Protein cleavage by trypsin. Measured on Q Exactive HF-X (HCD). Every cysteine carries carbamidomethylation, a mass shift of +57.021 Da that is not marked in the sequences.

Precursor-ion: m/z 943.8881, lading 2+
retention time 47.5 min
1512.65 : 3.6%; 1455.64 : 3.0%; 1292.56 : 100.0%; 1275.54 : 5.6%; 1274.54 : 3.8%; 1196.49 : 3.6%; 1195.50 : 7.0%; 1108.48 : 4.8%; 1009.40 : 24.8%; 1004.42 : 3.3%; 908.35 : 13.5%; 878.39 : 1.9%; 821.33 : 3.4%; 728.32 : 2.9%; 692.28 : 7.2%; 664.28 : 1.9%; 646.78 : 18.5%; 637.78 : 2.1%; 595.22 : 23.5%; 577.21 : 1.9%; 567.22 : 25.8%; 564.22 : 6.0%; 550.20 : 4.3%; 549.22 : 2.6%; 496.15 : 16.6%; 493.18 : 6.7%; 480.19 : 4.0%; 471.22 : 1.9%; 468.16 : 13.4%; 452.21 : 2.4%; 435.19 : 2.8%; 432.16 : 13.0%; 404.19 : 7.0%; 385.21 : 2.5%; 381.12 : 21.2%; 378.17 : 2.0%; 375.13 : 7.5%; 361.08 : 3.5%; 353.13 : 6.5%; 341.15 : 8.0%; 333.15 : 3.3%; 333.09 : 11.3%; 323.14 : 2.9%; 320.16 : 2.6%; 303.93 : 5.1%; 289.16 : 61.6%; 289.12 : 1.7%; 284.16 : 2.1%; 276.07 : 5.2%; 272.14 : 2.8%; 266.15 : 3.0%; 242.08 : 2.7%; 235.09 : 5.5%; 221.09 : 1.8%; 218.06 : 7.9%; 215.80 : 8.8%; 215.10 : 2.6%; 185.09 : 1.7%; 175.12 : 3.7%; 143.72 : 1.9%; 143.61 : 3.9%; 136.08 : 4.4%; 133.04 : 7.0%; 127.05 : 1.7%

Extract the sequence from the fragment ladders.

The precursor ion (m/z 943.8881, charge 2+) has a neutral mass of 1885.762 Da.

Starting from water plus a proton (19.018), the y series reads from the C-terminus:
y1 175.12: +156.10 = R
y2 289.16: +114.04 = N
y3 404.19: +115.03 = maybe D
y4 564.22: +160.03 = C(+57.02)
y6 821.33: +257.11 = tentatively A + W, or E + Q, order unknown
y7 908.35: +87.02 = S
y8 1009.40: +101.05 = T
y9 1108.48: +99.08 = V
y11 1292.56: +184.08 = tentatively P + S, order unknown
y12 1455.64: +163.08 = Y
y13 1512.65: +57.01 = G
From the end of the y ladder to the whole peptide (MH+): 374.12 = a gap that this step does not resolve

b-ion ladder, read starting at the N-terminus, from a single proton (1.007):
b2 215.10: +214.09 = tentatively D + V, order unknown
b3 375.13: +160.03 = C(+57.02)
b4 432.16: +57.03 = G
b5 595.22: +163.06 = Y
b6 692.28: +97.06 = P
b8 878.39: +186.11 = tentatively S + V, order unknown
b(n) 1195.50: +317.11 = tentatively M + W, order unknown

From b 692.28, y 1108.48 and the neutral mass: 87.02 = S
From b 1195.50, y 821.33 and the neutral mass: 129.05 = E
From b 1195.50, y 564.22 and the neutral mass: 128.06 = Q

Together the steps give {214.09}CGYPSVTSEQC{115.03}NR, with each open stretch written as its mass.

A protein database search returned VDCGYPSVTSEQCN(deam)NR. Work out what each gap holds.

214.09 = VD (calculated 214.095)
115.03 = N(deam) (calculated 115.027)
Its calculated mass is 1885.757 Da, and the precursor gives 1885.762.

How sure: 0.99
Fragment ions:
1292.56 → y11
289.16 → y2
567.22 → a5
1009.40 → y8
595.22 → b5
381.12 → int(CGY)
646.78 → y11^2
496.15 → int(DCGY)
908.35 → y7
432.16 → b4
333.09 → int(DCG)
218.06 → int(CG)
375.13 → b3
692.28 → b6
133.04 → C(cam) immonium
1195.50 → b11
404.19 → y3
564.22 → y4
1275.54 → y11-17
276.07 → int(DC)
1108.48 → y9
136.08 → Y immonium
1274.54 → y11-18
175.12 → y1
1512.65 → y13
821.33 → y6
1455.64 → y12
266.15 → int(PSV-18)
728.32 → y12^2
272.14 → y2-17
215.10 → b2
385.21 → int(PSVT)
637.78 → y11-18^2
284.16 → int(PSV)
664.28 → a6
878.39 → b8
577.21 → b5-18
221.09 → int(GY)
185.09 → int(PS)